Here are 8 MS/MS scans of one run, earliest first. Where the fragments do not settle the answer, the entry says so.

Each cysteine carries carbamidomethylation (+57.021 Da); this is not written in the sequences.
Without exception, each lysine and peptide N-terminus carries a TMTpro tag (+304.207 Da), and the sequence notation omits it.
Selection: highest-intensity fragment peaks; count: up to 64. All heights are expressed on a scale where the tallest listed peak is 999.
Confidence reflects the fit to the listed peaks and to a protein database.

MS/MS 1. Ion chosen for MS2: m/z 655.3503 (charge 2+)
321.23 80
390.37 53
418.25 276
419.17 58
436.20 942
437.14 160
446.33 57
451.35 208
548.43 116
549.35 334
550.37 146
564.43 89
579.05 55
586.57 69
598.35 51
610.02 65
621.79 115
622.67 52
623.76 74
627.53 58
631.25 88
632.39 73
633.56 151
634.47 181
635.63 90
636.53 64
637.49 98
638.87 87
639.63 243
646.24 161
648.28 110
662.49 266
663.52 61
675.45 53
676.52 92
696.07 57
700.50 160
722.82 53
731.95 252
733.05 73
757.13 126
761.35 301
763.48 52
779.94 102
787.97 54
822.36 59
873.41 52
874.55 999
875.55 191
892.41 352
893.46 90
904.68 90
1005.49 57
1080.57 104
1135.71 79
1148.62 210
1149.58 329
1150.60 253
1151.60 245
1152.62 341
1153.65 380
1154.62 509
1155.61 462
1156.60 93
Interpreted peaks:
y3 +TCR: 436.20
y5 +PD: 648.28
y6 +L: 761.35
y7 +M: 892.41
b1 +L: 418.25
b2 +M: 549.35
b3 +L: 662.49
b5 +PD: 874.55
b7 +TC: 1135.71
y5-NH3: 631.25
a1: 390.37
a3: 634.47
precursor-H2O++: 646.24
y3 13C: 437.14
b2 13C: 550.37
b3 13C: 663.52
b5 13C: 875.55
y7 13C: 893.46
Ranked matches:
- LMLPDTCR [0.95]
Modified residues: only the fixed ones
Molecular formula: C49[13C]7H97N13[15N]2O16S2
Monoisotopic mass: 1308.6855 Da
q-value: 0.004
Protein's organism: Homo sapiens

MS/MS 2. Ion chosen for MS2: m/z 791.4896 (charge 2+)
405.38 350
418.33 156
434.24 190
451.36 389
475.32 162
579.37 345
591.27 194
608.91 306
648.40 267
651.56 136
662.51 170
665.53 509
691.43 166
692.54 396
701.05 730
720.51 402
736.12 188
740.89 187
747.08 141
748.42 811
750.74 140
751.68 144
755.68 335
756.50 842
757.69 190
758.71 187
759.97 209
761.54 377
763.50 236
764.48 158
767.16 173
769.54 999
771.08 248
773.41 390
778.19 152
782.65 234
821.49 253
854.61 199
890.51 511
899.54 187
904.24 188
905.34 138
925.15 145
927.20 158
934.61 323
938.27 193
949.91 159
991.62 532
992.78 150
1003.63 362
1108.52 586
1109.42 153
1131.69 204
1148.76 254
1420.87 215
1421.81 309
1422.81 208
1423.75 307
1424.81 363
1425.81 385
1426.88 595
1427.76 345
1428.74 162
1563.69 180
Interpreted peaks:
y1 +K: 451.36
y2 +Q: 579.37
y3 +I: 692.54
y4 +E: 821.49
y5 +L: 934.61
y7 +TL: 1148.76
b1 +E: 434.24
b3 +TL: 648.40
b4 +L: 761.54
b5 +E: 890.51
b6 +I: 1003.63
b7 +Q: 1131.69
precursor-H2O++: 782.65
Ranked matches:
- ETLLEIQK [0.99]
Modified residues: only the fixed ones
Molecular formula: C59[13C]14H126N12[15N]4O21
Monoisotopic mass: 1580.9635 Da
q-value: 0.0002
Protein's organism: Homo sapiens

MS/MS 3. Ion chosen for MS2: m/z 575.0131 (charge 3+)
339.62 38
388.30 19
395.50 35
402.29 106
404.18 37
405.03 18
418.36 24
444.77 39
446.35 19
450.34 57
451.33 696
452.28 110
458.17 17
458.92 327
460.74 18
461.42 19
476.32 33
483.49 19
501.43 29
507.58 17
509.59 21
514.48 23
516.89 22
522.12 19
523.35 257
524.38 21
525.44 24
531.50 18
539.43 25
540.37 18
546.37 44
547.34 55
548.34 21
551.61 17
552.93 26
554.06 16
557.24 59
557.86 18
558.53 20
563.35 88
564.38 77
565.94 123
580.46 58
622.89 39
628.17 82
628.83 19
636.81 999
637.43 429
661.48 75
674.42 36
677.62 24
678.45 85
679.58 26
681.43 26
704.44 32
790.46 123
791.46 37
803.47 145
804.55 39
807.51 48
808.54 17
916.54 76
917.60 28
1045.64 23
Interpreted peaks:
y1 +K: 451.33
y3 +NL: 678.45
y4 +E: 807.51
y4++: 404.18
y6++ +EI: 525.44
b1 +L: 418.36
b3 +QQ: 674.42
b4 +E: 803.47
b4++: 402.29
b5 +I: 916.54
b5++: 458.92
b6 +E: 1045.64
b6++: 523.35
b8++ +NL: 636.81
y2-NH3: 547.34
y4-NH3: 790.46
b8-H2O++: 628.17
y1 13C: 452.28
y2-NH3 13C: 548.34
y3 13C: 679.58
y4-NH3 13C: 791.46
b4 13C: 804.55
y4 13C: 808.54
b5 13C: 917.60
Ranked matches:
- LQQEIENLK [0.50]
- LQQELENLK [0.50]
I/L variants: identical fragment masses.

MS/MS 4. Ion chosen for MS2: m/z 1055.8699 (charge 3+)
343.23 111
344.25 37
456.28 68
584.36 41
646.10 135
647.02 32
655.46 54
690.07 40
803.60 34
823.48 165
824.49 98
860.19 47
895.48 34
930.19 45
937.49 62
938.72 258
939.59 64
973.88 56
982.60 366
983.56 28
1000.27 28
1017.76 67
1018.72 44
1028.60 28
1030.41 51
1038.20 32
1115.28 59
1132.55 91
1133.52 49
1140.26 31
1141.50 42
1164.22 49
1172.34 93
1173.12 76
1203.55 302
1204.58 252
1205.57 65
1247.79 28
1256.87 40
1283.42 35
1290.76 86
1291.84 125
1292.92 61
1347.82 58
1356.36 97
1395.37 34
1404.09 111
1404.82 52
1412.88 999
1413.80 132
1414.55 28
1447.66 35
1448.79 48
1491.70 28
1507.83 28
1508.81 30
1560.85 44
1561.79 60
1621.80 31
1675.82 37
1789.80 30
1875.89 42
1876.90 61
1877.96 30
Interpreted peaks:
y3 +PAR: 343.23
y4 +I: 456.28
y5 +Q: 584.36
y6 +A: 655.46
y8 +PA: 823.48
y9 +N: 937.49
y12 +PQQ: 1290.76
y12++: 646.10
y14 +NS: 1491.70
y15++ +N: 803.60
y16++ +L: 860.19
y19++ +APF: 1017.76
b7: 1132.55
b8 +A: 1203.55
b10 +PF: 1447.66
b11 +L: 1560.85
b14 +NNS: 1875.89
b14++: 938.72
b17++ +PQQ: 1115.28
b18++ +N: 1172.34
b21++ +PAA: 1291.84
y8 13C: 824.49
b7 13C: 1133.52
b8 13C: 1204.58
Ranked matches:
- SVTDYDFAPFLNNSPQQNPAAQIPAR [0.90]
Modified residues: only the fixed ones
Molecular formula: C135[13C]7H214N36[15N]2O44
Monoisotopic mass: 3164.5852 Da
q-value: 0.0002
Protein's organism: Homo sapiens

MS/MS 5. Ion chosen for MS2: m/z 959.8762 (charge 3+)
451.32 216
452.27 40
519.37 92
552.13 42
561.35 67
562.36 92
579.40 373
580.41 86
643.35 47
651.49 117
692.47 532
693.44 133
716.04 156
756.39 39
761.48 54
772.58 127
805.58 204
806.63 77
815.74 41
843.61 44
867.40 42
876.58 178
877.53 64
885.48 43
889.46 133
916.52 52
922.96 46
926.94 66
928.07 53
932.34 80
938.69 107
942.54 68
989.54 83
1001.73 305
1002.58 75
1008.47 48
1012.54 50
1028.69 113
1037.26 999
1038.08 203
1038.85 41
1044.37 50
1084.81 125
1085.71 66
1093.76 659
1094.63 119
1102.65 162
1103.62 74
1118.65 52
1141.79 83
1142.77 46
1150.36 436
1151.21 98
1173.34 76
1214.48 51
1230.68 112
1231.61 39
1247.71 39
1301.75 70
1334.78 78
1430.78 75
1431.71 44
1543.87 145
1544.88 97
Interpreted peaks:
y1 +K: 451.32
y2 +Q: 579.40
y3 +I: 692.47
y4 +I: 805.58
y5 +A: 876.58
y7 +NQ: 1118.65
y8 +E: 1247.71
y9 +S: 1334.78
b4: 761.48
b6 +DL: 989.54
b7 +L: 1102.65
b8 +Q: 1230.68
b9 +A: 1301.75
b9++: 651.49
b10 +E: 1430.78
b10++: 716.04
b11 +I: 1543.87
b11++: 772.58
b16++: 1037.26
b17++ +I: 1093.76
b18++ +I: 1150.36
y2-H2O: 561.35
y2-NH3: 562.36
b17-H2O++: 1084.81
y15++ or b15++: 1001.73
y1 13C: 452.27
y2 13C: 580.41
y3 13C: 693.44
y4 13C: 806.63
y5 13C: 877.53
b7 13C: 1103.62
b8 13C: 1231.61
b10 13C: 1431.71
b11 13C: 1544.88
Ranked matches:
- TNQIDLLQAEISENQAIIQK [0.99]
Modified residues: only the fixed ones
Molecular formula: C113[13C]14H215N29[15N]4O41
Monoisotopic mass: 2876.6104 Da
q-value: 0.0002
Protein's organism: Homo sapiens

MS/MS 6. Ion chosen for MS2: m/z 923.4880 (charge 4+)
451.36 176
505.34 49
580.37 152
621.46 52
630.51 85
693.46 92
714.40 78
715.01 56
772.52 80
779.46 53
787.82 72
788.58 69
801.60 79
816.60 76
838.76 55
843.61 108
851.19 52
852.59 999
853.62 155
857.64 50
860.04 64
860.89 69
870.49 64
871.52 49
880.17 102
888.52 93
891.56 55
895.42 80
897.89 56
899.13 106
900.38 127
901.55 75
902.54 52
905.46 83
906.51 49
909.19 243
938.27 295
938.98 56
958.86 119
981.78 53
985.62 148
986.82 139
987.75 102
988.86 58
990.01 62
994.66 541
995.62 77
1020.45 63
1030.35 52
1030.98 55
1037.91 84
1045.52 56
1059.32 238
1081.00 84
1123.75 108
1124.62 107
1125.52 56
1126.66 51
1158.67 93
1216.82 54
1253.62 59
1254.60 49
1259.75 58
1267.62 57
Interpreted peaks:
y1 +K: 451.36
y2 +E: 580.37
y3 +L: 693.46
y13++: 852.59
y14++ +L: 909.19
y15++ +V: 958.86
y18++ +GSG: 1059.32
y19++ +E: 1123.75
y20++ +W: 1216.82
b2 +SL: 505.34
b5 +GPL: 772.52
b10: 1158.67
b11 +T: 1259.75
b11++: 630.51
b15++: 860.04
b16++ +G: 888.52
b17++ +V: 938.27
b18++ +L: 994.66
b18-H2O++: 985.62
Ranked matches:
- SLGPLGGGSQTWEGSGVLPCVGTPAEQALEK [0.90]
Modified residues: only the fixed ones
Molecular formula: C149[13C]14H262N38[15N]4O52S
Monoisotopic mass: 3689.9220 Da
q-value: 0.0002
Protein's organism: Homo sapiens

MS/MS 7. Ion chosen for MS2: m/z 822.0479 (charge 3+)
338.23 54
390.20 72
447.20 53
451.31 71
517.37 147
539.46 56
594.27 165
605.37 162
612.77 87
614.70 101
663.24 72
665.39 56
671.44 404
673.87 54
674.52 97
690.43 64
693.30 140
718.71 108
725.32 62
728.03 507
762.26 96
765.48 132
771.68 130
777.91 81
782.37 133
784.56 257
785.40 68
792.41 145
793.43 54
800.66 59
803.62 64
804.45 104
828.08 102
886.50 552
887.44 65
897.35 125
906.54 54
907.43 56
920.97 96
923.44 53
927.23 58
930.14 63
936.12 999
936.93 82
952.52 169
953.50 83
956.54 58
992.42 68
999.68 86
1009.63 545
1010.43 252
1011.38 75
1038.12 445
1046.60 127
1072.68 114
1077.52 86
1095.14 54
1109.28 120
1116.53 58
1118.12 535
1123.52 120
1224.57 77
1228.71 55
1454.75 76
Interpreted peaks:
y3 +CPN: 390.20
y4 +G: 447.20
y5 +F: 594.27
y6 +V: 693.30
y7 +V: 792.41
y8 +M: 923.44
b7: 1077.52
b8 +F: 1224.57
b8++: 612.77
b10 +TE: 1454.75
b10++: 728.03
b11++ +S: 771.68
b13++ +MV: 886.50
b14++ +V: 936.12
b15++ +F: 1009.63
b16++ +G: 1038.12
b17++ +C: 1118.12
y8-NH3: 906.54
y9-H2O: 992.42
b12-H2O++: 828.08
b17-H2O++: 1109.28
y7 13C: 793.43
Ranked matches:
- QCQDLGAFTESMVVFGCPN [0.90]
Modified residues: only the fixed ones
Molecular formula: C99[13C]7H163N25[15N]2O34S3
Monoisotopic mass: 2463.1193 Da
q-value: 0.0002
Protein's organism: Homo sapiens

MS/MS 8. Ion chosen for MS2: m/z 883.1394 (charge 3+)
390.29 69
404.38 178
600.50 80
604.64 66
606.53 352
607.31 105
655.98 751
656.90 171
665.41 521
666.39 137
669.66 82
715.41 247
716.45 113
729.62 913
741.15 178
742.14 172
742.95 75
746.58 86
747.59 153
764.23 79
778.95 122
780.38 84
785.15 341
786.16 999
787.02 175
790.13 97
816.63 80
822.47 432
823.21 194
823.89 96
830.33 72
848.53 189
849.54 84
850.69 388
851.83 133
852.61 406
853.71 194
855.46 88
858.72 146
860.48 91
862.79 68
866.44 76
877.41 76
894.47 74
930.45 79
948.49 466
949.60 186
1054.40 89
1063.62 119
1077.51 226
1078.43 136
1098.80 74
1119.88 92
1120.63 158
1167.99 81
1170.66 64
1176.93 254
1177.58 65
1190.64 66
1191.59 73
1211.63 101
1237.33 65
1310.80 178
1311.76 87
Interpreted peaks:
y5: 665.41
y6 +D: 780.38
y8 +AP: 948.49
y9 +E: 1077.51
y10 +I: 1190.64
y11++ +F: 669.66
b5: 852.61
b8 +PYV: 1211.63
b9 +V: 1310.80
b9++: 655.98
b10++ +F: 729.62
b11++ +I: 786.16
b12++ +E: 850.69
b19++: 1237.33
y7-NH3: 860.48
y8-H2O: 930.45
b3 or b8++: 606.53
y5 13C: 666.39
b5 13C: 853.71
y9 13C: 1078.43
b9 13C: 1311.76
Ranked matches:
- TAEFVPYVVFIEAPDFETLR [0.99]
Modified residues: only the fixed ones
Molecular formula: C120[13C]7H188N24[15N]2O35
Monoisotopic mass: 2646.3906 Da
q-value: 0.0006
Protein's organism: Homo sapiens

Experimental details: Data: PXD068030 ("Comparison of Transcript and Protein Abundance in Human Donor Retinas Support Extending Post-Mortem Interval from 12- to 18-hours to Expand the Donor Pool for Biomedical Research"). The biological source of the sample is Homo sapiens. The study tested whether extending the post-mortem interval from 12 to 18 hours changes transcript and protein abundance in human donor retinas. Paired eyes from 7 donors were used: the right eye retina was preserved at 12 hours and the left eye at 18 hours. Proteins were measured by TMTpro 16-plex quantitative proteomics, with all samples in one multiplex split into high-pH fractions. For digestion, trypsin was used. Note that the data were acquired on Orbitrap Eclipse with CID fragmentation. Fragment m/z values are accurate only to about 0.5.